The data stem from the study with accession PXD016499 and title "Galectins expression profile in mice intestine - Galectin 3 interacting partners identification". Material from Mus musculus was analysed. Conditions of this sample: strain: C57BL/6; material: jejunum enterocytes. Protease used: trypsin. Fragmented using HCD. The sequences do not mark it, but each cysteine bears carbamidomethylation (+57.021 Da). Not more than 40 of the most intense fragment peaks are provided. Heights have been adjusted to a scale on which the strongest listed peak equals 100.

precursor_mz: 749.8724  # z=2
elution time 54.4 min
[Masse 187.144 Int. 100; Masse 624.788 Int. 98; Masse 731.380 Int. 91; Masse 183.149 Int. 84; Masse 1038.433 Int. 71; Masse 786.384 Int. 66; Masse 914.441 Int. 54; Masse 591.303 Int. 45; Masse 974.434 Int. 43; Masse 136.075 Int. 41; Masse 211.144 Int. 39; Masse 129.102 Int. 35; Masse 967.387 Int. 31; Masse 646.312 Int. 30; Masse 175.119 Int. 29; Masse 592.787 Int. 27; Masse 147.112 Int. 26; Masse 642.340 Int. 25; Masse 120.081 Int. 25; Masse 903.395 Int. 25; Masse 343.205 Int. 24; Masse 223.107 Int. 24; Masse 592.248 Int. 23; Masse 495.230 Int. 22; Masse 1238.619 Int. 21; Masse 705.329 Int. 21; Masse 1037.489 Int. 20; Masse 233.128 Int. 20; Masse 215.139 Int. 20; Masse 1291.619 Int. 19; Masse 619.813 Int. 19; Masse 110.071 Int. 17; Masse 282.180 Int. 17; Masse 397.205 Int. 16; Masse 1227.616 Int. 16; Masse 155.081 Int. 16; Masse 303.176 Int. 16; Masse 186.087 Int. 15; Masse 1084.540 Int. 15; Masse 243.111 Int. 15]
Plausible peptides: {"(ac)-AFGPGLQGGNAGSPAR": "30%"}
Assignments: y(1) +R 175.12, y(3) +PA 343.21, y(9) 786.38, y(10) +Q 914.44, y(12) +GL 1084.54, y(13)++ +P 591.30, y(14) +G 1238.62, y(14)++ 619.81, b(2)-H2O 243.11, a(2) 233.13, immonium F 120.08